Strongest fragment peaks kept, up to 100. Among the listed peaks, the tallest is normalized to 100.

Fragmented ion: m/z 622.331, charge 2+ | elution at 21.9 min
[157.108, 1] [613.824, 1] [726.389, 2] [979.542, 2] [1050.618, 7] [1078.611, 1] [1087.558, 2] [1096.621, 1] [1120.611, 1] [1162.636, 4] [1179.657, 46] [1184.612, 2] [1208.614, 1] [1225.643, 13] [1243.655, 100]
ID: RPASSQVPRVM[Oxidation]
Confidence: 0.90
Elemental formula: C51H90N18O16S; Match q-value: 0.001; Measured neutral mass: 1242.647 Da; Order taken from the database: P2-V7, P8-R9
Peaks accounted for: p-NH3²⁺ (613.824), b7 (726.389), b9 (979.542), a10 (1050.618), b10 (1078.611), y10 (1087.558), p (1243.655)

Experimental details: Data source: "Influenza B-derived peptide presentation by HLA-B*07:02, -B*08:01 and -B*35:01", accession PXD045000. The biological material was derived from Homo sapiens. Experimental condition: strain: C1R.B*07:02; material: B-lymphoblastoid cells; genotype: transfected with HLA-B*07:02; treatment: uninfected; extract: HLA class I peptides immunopurified with W6/32 antibody; fraction: pool 2. Protease digestion: not performed. Run on Q Exactive.